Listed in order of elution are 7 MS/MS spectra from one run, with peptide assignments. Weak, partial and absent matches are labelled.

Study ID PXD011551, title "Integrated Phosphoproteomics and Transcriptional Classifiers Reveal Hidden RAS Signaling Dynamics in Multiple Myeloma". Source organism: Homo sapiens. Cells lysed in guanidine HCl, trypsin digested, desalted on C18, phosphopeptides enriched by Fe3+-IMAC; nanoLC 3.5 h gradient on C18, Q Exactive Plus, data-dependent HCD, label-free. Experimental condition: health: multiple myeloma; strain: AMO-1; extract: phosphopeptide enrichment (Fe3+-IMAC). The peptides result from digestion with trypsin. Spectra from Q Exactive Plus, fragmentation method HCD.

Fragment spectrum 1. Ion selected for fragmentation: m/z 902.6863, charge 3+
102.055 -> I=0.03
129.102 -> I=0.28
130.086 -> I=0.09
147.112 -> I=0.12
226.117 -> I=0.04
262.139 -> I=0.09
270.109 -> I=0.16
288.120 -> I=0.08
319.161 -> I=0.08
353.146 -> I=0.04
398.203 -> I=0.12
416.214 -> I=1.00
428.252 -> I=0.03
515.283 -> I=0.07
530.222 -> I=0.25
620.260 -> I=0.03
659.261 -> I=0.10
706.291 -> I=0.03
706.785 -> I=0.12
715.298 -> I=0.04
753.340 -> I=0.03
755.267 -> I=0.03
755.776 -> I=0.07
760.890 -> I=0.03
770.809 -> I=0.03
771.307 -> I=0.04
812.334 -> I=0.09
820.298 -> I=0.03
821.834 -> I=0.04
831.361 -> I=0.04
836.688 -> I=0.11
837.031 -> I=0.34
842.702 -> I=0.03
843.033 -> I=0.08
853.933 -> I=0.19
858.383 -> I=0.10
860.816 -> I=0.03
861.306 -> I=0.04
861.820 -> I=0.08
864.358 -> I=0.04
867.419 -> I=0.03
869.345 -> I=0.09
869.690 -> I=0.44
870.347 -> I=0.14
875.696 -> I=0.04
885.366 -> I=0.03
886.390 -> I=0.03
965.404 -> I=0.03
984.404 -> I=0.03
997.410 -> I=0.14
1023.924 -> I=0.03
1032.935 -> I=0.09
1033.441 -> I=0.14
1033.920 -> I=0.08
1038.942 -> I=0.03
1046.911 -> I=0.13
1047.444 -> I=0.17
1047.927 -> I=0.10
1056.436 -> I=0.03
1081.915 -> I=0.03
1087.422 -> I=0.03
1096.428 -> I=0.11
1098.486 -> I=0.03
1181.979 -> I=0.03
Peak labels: 147.112 -> y1+, 262.139 -> y2+, 319.161 -> y3+, 416.214 -> y4+, 515.283 -> y5+, 965.404 -> y9+, 530.222 -> b4+, 659.261 -> b5+, 885.366 -> b7+, 755.267 -> b12++, 129.102 -> y1-H2O+, 130.086 -> y1-NH3+, 398.203 -> y4-H2O+, 867.419 -> y9-H3PO4+, 1096.428 -> y20-H3PO4++, 620.260 -> b10-H3PO4++, 706.291 -> b12-H3PO4++, 770.809 -> b13-H3PO4++, 861.306 -> b14-H2O++, 861.820 -> b14-NH3++, 869.345 -> p-H3PO4+++, 270.109 -> int. PGD, 102.055 -> imm E, 755.776 -> b12++ isotope, 771.307 -> b13-H3PO4++ isotope
Best hit: REEDEPEERS[Phospho]GDETPGS[Phospho]EVPGDK isolated at M+2 [tentative]; REEDEPEERS[Phospho]GDET[Phospho]PGSEVPGDK isolated at M+2 [speculative]; REEDEPEERSGDET[Phospho]PGS[Phospho]EVPGDK isolated at M+2 [speculative]
Protein match: Heterogeneous nuclear ribonucleoprotein U-like protein 2 (HNRNPUL2, Q1KMD3)
Taxon: Homo sapiens

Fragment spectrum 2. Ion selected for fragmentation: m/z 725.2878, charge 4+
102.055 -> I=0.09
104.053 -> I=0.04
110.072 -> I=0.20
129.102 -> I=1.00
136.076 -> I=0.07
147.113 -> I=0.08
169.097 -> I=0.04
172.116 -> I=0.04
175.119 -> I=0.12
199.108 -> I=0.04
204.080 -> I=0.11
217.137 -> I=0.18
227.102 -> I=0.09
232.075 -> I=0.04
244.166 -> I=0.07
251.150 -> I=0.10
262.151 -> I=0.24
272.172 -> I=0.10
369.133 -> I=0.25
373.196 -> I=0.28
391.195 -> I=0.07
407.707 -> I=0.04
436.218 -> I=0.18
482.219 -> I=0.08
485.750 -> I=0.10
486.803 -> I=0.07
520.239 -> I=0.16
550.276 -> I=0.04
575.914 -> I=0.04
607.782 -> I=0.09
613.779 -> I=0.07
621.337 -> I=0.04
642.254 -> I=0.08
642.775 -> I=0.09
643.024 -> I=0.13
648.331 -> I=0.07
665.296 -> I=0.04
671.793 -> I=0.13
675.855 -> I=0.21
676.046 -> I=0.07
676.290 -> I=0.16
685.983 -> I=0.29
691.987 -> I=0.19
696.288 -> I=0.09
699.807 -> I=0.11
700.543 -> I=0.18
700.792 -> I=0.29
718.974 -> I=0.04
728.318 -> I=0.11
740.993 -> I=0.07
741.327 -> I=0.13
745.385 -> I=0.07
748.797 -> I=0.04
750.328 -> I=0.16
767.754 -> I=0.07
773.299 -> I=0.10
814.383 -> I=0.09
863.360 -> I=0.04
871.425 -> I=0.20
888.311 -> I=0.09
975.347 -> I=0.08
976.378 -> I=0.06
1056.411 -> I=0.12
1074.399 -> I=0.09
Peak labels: 175.119 -> y1+, 262.151 -> y2+, 391.195 -> y3+, 520.239 -> y4+, 648.331 -> y5+, 745.385 -> y6+, 373.196 -> y6++, 232.075 -> b2+, 369.133 -> b3+, 482.219 -> b4+, 642.254 -> b5+, 773.299 -> b6+, 888.311 -> b7+, 975.347 -> b8+, 407.707 -> y7-H3PO4++, 871.425 -> y8-H3PO4+, 436.218 -> y8-H3PO4++, 485.750 -> y9-H3PO4++, 550.276 -> y10-H3PO4++, 607.782 -> y11-H3PO4++, 665.296 -> y12-H3PO4++, 748.797 -> y13-H3PO4++, 863.360 -> y15-H3PO4++, 1056.411 -> b9-H2O+, 204.080 -> a2+, 700.543 -> p-H3PO4++++, 251.150 -> int. HL, 102.055 -> imm E, 104.053 -> imm M, 110.072 -> imm H, 700.792 -> p-H3PO4++++ isotope
Best hit: C[Carbamidomethyl]AHLC[Carbamidomethyl]MDSVKTS[Phospho]DDEVGS[Phospho]PKEESR isolated at M+1 [good]
Protein match: Aftiphilin (AFTPH, Q6ULP2)
Taxon: Homo sapiens

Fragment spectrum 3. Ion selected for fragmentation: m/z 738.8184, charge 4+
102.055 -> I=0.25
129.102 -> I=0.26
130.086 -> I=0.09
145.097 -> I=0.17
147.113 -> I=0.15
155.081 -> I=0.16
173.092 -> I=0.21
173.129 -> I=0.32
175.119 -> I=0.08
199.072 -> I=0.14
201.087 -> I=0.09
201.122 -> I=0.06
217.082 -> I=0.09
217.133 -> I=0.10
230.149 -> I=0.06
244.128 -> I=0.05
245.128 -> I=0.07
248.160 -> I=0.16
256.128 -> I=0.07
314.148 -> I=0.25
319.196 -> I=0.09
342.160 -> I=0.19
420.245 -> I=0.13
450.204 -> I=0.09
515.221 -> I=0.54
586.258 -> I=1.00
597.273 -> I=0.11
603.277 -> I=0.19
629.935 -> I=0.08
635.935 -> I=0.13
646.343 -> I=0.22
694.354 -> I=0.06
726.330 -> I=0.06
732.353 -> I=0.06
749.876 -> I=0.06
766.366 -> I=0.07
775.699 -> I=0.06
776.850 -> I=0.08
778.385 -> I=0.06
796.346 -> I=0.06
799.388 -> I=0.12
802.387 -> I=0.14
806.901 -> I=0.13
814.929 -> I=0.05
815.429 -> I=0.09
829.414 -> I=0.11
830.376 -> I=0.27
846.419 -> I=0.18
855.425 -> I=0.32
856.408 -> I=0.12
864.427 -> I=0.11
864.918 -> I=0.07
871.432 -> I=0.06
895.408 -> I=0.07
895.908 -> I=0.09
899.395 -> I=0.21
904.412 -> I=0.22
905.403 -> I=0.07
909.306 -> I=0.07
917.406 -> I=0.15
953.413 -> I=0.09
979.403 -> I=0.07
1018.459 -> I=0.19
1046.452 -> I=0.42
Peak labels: 147.113 -> y1+, 248.160 -> y2+, 319.196 -> y3+, 420.245 -> y4+, 646.343 -> y6+, 953.413 -> y17++, 635.935 -> y17+++, 515.221 -> b5+, 586.258 -> b6+, 342.160 -> b7++, 830.376 -> b8+, 917.406 -> b9+, 1046.452 -> b10+, 129.102 -> y1-H2O+, 130.086 -> y1-NH3+, 230.149 -> y2-H2O+, 979.403 -> y9-H3PO4+, 726.330 -> y13-H3PO4++, 776.850 -> y14-H3PO4++, 904.412 -> y17-H3PO4++, 899.395 -> b9-H2O+, 450.204 -> b9-H2O++, 802.387 -> a8+, 1018.459 -> a10+, 145.097 -> int. TA-CO, 155.081 -> int. PG, 173.092 -> int. TA, 199.072 -> int. SE-H2O, 217.082 -> int. SE, 217.133 -> int. PF-CO, 245.128 -> int. PF, 256.128 -> int. PGT, 102.055 -> imm E
Best hit: RGEGDAPFSEPGTTSTQRPS[Phospho]S[Phospho]PETATK isolated at M+1 [tentative]; RGEGDAPFSEPGTTS[Phospho]TQRPSS[Phospho]PETATK isolated at M+1 [speculative]; RGEGDAPFSEPGTTST[Phospho]QRPSS[Phospho]PETATK isolated at M+1 [speculative]; RGEGDAPFSEPGTTS[Phospho]TQRPS[Phospho]SPETATK isolated at M+1 [speculative]
Protein match: Serine/arginine repetitive matrix protein 2 (SRRM2, Q9UQ35)
Taxon: Homo sapiens

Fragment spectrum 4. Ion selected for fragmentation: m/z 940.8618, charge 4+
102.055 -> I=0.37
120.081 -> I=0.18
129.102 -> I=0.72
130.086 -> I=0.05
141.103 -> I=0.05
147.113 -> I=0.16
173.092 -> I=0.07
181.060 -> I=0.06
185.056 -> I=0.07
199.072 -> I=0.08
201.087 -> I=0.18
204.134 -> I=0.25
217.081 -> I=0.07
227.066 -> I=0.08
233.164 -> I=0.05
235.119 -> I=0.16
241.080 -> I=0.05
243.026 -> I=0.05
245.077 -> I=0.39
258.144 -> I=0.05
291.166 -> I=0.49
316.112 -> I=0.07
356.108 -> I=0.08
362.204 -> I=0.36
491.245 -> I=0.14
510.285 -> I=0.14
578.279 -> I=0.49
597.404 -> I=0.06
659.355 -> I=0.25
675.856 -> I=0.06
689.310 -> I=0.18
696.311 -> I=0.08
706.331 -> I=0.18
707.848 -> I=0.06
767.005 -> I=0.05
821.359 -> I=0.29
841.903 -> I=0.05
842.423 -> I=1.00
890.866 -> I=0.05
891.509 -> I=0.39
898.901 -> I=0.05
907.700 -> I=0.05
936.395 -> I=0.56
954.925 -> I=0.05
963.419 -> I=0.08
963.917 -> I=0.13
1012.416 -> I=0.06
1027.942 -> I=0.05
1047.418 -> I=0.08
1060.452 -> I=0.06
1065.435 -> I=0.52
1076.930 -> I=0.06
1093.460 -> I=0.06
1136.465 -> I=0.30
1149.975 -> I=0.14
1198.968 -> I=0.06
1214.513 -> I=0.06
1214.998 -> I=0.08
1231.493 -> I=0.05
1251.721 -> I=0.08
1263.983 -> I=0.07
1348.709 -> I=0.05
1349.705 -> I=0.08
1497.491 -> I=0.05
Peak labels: 147.113 -> y1+, 204.134 -> y2+, 291.166 -> y3+, 362.204 -> y4+, 491.245 -> y5+, 578.279 -> y6+, 706.331 -> y7+, 821.359 -> y8+, 936.395 -> y9+, 1065.435 -> y10+, 1136.465 -> y11+, 510.285 -> b4+, 707.848 -> b12++, 129.102 -> y1-H2O+, 130.086 -> y1-NH3+, 173.092 -> y4-NH3++, 689.310 -> y7-NH3+, 1047.418 -> y10-H2O+, 1012.416 -> b17-H3PO4++, 1076.930 -> b18-H3PO4++, 1198.968 -> b20-H3PO4++, 199.072 -> int. SE-H2O, 201.087 -> int. EA, 217.081 -> int. SE, 227.066 -> int. ED-H2O, 235.119 -> int. PH, 245.077 -> int. ED, 316.112 -> int. DEA, 102.055 -> imm E, 120.081 -> imm F
Best hit: FKPHPSNMM[Oxidation]SKLS[Phospho]S[Phospho]EDEEEDEAEDDQSEASGK isolated at M+1 [speculative]; FKPHPSNM[Oxidation]MSKLS[Phospho]S[Phospho]EDEEEDEAEDDQSEASGK isolated at M+1 [speculative]; FKPHPS[Phospho]NM[Oxidation]MS[Phospho]KLSSEDEEEDEAEDDQSEASGK isolated at M+1 [speculative]; FKPHPSNM[Oxidation]MS[Phospho]KLS[Phospho]SEDEEEDEAEDDQSEASGK isolated at M+1 [speculative]

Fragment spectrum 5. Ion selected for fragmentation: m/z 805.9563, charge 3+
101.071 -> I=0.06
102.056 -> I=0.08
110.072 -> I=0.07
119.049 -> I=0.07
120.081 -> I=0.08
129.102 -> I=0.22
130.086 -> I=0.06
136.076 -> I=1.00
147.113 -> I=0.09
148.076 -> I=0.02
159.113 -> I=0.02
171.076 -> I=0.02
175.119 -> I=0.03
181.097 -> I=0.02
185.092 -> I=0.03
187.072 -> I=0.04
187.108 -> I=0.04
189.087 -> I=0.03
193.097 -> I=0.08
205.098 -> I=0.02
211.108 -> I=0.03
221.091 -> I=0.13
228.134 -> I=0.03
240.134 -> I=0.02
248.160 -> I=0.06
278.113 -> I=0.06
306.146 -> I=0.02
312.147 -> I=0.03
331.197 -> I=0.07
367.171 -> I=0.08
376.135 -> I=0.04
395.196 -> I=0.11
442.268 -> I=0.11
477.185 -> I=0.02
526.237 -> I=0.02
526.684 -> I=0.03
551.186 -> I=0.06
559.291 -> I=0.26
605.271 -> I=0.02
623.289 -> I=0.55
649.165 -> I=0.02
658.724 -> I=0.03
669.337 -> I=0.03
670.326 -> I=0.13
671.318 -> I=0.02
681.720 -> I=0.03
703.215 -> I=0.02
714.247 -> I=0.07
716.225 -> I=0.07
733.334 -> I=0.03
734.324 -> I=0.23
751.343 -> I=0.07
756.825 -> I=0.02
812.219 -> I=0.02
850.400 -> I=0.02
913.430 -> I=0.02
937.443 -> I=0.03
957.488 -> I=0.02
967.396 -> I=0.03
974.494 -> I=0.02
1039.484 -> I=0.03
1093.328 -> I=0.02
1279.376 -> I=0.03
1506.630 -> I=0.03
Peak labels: 147.113 -> y1+, 248.160 -> y2+, 395.196 -> y3+, 526.237 -> y4+, 623.289 -> y5+, 312.147 -> y5++, 751.343 -> y6+, 850.400 -> y7+, 937.443 -> y8+, 221.091 -> b2+, 278.113 -> b3+, 812.219 -> b7+, 129.102 -> y1-H2O+, 130.086 -> y1-NH3+, 331.197 -> y3-CH4SO+, 559.291 -> y5-CH4SO+, 605.271 -> y5-H2O+, 733.334 -> y6-H2O+, 734.324 -> y6-NH3+, 367.171 -> y6-H2O++, 974.494 -> y9-CH4SO+, 714.247 -> b7-H3PO4+, 1093.328 -> b10-H3PO4+, 1279.376 -> b12-H3PO4+, 193.097 -> a2+, 159.113 -> int. SV-CO, 171.076 -> int. TS-H2O, 187.072 -> int. GE, 187.108 -> int. SV, 189.087 -> int. TS, 228.134 -> int. VQ, 376.135 -> int. PMM[Oxidation], 477.185 -> int. PMM[Oxidation]T, 101.071 -> imm Q, 102.056 -> imm E, 110.072 -> imm H, 136.076 -> imm Y
Best hit: YGGDS[Phospho]DHPS[Phospho]DGETSVQPMM[Oxidation]TK isolated at M+1 [fair]; YGGDS[Phospho]DHPSDGET[Phospho]SVQPMM[Oxidation]TK isolated at M+1 [speculative]; YGGDS[Phospho]DHPS[Phospho]DGETSVQPM[Oxidation]MTK isolated at M+1 [speculative]
Protein match: Microprocessor complex subunit DGCR8 (DGCR8, Q8WYQ5)
Taxon: Homo sapiens

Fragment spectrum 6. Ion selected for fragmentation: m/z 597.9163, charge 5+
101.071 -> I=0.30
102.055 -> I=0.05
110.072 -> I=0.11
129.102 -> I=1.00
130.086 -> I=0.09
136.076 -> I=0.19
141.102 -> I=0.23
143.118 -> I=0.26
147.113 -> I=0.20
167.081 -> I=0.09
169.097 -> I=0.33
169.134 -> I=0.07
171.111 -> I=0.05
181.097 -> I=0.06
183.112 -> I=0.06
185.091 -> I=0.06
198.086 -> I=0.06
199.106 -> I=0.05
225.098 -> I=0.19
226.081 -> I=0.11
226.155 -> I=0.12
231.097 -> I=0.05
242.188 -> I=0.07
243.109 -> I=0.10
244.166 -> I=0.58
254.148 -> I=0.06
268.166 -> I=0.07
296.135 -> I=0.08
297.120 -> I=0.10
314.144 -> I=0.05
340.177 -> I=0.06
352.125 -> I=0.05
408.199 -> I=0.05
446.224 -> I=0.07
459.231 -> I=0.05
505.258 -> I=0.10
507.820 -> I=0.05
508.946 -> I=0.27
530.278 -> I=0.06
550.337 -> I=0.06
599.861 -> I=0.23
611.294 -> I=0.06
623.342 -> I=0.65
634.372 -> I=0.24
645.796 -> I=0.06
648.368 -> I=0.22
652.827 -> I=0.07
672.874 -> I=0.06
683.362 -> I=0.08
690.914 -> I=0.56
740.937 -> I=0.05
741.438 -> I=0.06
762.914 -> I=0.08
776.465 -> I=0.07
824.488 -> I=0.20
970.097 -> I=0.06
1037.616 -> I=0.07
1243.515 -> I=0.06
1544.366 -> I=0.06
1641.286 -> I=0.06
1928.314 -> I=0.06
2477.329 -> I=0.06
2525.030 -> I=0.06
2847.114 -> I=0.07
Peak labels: 147.113 -> y1+, 244.166 -> y2+, 507.820 -> y9++, 599.861 -> y11++, 683.362 -> y12++, 243.109 -> b2+, 314.144 -> b3+, 129.102 -> y1-H2O+, 130.086 -> y1-NH3+, 226.155 -> y2-H2O+, 634.372 -> y12-H3PO4++, 690.914 -> y13-H3PO4++, 824.488 -> y16-H3PO4++, 225.098 -> b2-H2O+, 226.081 -> b2-NH3+, 296.135 -> b3-H2O+, 297.120 -> b3-NH3+, 446.224 -> b9-H2O++, 611.294 -> b12-H2O++, 101.071 -> a1+, 268.166 -> int. PAV
Best hit: QNAPPKGTDTQTPAVLS[Phospho]PSKTQATLKPK isolated at M+1 [good]
Protein match: 28S rRNA (cytosine(4447)-C(5))-methyltransferase (NOP2, P46087)
Taxon: Homo sapiens

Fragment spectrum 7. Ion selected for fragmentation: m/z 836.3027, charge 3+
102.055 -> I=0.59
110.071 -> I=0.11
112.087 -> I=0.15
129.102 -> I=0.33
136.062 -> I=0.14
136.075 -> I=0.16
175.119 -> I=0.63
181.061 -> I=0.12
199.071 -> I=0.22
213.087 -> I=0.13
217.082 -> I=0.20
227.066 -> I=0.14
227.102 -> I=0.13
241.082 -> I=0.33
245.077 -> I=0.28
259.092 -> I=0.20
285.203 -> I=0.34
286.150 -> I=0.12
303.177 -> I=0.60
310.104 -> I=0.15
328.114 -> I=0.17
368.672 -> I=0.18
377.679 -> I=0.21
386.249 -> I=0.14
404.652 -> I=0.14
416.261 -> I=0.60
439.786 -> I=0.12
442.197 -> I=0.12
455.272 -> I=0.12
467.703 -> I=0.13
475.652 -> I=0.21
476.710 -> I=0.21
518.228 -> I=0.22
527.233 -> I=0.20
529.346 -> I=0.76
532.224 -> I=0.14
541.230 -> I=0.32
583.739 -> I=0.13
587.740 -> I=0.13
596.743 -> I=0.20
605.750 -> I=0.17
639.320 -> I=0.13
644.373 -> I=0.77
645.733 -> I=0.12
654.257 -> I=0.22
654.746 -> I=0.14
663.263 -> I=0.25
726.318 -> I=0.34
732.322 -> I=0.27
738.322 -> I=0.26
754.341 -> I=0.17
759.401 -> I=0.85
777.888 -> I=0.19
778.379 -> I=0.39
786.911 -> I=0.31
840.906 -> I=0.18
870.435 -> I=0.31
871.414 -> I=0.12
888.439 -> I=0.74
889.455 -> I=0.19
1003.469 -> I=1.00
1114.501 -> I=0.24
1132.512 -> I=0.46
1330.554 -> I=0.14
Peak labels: 175.119 -> y1+, 303.177 -> y2+, 416.261 -> y3+, 529.346 -> y4+, 644.373 -> y5+, 759.401 -> y6+, 888.439 -> y7+, 1003.469 -> y8+, 1132.512 -> y9+, 285.203 -> b2+, 386.249 -> b3+, 475.652 -> b7++, 286.150 -> y2-NH3+, 870.435 -> y7-H2O+, 871.414 -> y7-NH3+, 1114.501 -> y9-H2O+, 455.272 -> b4-H3PO4+, 217.082 -> int. DE-CO, 227.066 -> int. DE-H2O, 241.082 -> int. EE-H2O, 245.077 -> int. DE, 259.092 -> int. EE, 102.055 -> imm E, 112.087 -> imm R-NH3
Best hit: RKTS[Phospho]S[Phospho]DDES[Phospho]EEDEDDLLQR [fair]; RKT[Phospho]SS[Phospho]DDES[Phospho]EEDEDDLLQR [speculative]
Protein match: U3 small nucleolar RNA-associated protein 18 homolog (UTP18, Q9Y5J1)
Taxon: Homo sapiens